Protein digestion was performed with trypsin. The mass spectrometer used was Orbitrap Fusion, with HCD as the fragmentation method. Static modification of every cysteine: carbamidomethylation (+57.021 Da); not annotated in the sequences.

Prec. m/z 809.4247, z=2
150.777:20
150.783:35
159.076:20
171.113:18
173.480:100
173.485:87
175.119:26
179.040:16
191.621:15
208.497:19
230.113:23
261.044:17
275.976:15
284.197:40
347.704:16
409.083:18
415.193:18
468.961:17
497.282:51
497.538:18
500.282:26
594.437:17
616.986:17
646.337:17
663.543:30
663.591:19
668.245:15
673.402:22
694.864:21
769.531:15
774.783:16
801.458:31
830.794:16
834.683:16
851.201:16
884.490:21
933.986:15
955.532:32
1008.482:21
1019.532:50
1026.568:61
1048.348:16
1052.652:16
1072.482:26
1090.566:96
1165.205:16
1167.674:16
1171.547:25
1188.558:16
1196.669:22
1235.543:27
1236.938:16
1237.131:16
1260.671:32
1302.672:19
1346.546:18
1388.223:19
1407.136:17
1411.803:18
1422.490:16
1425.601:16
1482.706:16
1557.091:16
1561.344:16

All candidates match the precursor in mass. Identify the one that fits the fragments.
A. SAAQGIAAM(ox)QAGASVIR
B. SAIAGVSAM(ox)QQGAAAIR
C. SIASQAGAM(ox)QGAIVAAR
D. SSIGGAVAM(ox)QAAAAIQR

Option A.

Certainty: 99%
Labelled peaks: y1 at 175.119 | y7 at 673.402 | y8 at 801.458 | y10 at 1019.532 | y11 at 1090.566 | y13 at 1260.671 | y14^2 at 694.864 | b2 at 159.076 | b3 at 230.113 | b5 at 415.193 | y9-64 at 884.490 | y10-64 at 955.532 | y11-64 at 1026.568 | y13-64 at 1196.669